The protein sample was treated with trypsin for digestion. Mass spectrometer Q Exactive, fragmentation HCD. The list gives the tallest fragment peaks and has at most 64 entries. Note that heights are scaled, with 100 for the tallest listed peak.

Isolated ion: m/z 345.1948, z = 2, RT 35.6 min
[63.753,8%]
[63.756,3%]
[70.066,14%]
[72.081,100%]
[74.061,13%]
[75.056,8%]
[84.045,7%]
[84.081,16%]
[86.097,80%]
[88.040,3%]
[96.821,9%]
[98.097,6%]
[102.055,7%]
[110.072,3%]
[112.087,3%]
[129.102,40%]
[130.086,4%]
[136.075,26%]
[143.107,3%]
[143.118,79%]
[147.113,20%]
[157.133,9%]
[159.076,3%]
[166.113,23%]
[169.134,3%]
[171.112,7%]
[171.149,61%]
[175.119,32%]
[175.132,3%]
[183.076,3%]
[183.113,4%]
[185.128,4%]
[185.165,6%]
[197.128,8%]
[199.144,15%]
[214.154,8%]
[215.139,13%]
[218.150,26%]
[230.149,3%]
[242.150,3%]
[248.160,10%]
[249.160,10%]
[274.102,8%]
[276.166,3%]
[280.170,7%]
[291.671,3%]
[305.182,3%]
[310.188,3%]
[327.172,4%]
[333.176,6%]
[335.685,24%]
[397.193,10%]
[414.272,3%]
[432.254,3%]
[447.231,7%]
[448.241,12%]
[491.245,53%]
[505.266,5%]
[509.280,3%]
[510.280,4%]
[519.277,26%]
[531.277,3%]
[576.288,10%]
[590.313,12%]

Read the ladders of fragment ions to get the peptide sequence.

The precursor appears at m/z 345.1948 with charge 2+; its neutral mass is 688.375 Da.

y series, read from the C-terminus, starting from water plus a proton (19.018):
y1 147.113: +128.095 = K
y2 218.150: +71.037 = A
y3 333.176: +115.026 = D
y5 491.245: +158.069 = a gap that may be A + S, or G + T (this step gives no order)
y6 590.313: +99.068 = V
Last y ion to whole peptide (MH+): 99.07 = V

These singly charged ions give only part of the sequence: VV<gap 158.069>DAK.

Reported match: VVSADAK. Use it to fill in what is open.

Gap 158.069 -> SA (158.069)
The whole peptide comes to 688.376 Da, against 688.375 measured.

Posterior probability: 95%
Peaks accounted for:
147.113  y1
218.150  y2
333.176  y3
491.245  y5
590.313  y6
199.144  b2
129.102  y1-H2O
130.086  y1-NH3
171.149  a2
274.102  internal-SAD
72.081  V immonium
84.081  K-NH3 immonium
88.040  D immonium